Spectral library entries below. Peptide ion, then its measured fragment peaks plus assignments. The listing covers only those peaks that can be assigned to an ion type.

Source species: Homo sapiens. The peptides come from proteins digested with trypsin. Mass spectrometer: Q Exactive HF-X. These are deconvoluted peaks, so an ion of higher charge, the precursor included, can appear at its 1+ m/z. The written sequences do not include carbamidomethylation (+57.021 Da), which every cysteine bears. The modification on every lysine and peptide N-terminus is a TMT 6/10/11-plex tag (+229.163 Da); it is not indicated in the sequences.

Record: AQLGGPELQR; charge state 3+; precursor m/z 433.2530
155.082 | 5 int. GP
175.119 | 20 y(1)
199.108 | 8 int. PE-CO
227.103 | 11 int. PE
230.171 | 100 cleaved tag
273.213 | 7 a(1)
286.152 | 6 y(2)-NH3
301.208 | 27 b(1)
401.272 | 10 a(2)
416.262 | 20 y(3)
429.267 | 81 b(2)
514.357 | 4 a(3)
527.295 | 8 y(4)-H2O
542.351 | 7 b(3)
545.306 | 23 y(4)
599.373 | 10 b(4)
642.359 | 20 y(5)
656.394 | 11 b(5)
699.380 | 7 y(6)
756.401 | 10 y(7)
Conf.: firm, 99%

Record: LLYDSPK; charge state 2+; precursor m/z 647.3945
136.076 | 70 imm. Y
230.171 | 100 cleaved tag
315.260 | 12 a(1)
343.255 | 24 b(1)
376.277 | 12 y(1)
456.340 | 12 b(2)
473.330 | 18 y(2)
560.363 | 20 y(3)
734.431 | 17 b(4)
1293.784 | 25 precursor
Conf.: firm, 98%

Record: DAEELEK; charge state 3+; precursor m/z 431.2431
102.055 | 46 imm. E
230.171 | 80 cleaved tag
244.158 | 10 y(2)-H2O(2+)
345.198 | 29 b(1)
376.277 | 100 y(1)
388.240 | 17 a(2)
416.235 | 44 b(2)
487.309 | 30 y(2)-H2O
505.320 | 80 y(2)
517.283 | 25 a(3)
545.279 | 80 b(3)
618.404 | 12 y(3)
646.327 | 31 a(4)
674.321 | 68 b(4)
Conf.: firm, 98%

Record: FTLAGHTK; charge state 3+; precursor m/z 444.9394
110.072 | 100 imm. H
120.081 | 8 imm. F
167.093 | 8 int. GH-CO
195.088 | 10 int. GH
230.171 | 56 cleaved tag
349.245 | 6 a(1)
376.277 | 36 y(1)
377.240 | 18 b(1)
450.293 | 5 a(2)
459.314 | 6 y(2)-H2O
460.277 | 4 b(2)-H2O
477.324 | 55 y(2)
478.288 | 37 b(2)
563.376 | 9 a(3)
573.361 | 4 b(3)-H2O
591.372 | 30 b(3)
596.373 | 19 y(3)-H2O
614.384 | 8 y(3)
653.396 | 9 y(4)-H2O
662.410 | 24 b(4)
671.406 | 5 y(4)
719.432 | 30 b(5)
Conf.: firm, 99%